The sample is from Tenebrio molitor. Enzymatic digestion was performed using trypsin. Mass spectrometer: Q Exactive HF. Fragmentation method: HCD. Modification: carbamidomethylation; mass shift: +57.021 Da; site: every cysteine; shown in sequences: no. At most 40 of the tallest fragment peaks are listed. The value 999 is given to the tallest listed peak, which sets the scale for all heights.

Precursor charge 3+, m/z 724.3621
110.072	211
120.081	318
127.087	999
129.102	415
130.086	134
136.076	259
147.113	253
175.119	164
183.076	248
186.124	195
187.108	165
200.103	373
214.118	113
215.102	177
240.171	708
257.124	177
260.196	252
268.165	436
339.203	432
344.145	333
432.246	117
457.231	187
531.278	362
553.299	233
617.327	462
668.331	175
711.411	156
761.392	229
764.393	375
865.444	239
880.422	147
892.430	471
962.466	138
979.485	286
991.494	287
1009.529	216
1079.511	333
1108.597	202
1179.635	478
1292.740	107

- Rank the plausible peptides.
  AQGIGVHSAEEINTFGQGDLK
Assignment confidence: 99%

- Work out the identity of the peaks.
  110.072 immonium H
120.081 immonium F
129.102 y1-H2O
130.086 y1-NH3
147.113 y1
183.076 b2-NH3
200.103 b2
257.124 b3
260.196 y2
432.246 y4
617.327 y6
764.393 y7
865.444 y8
892.430 y17-H2O++
962.466 y9-NH3
979.485 y9
1079.511 b11

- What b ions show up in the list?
  b2, b3 and b11.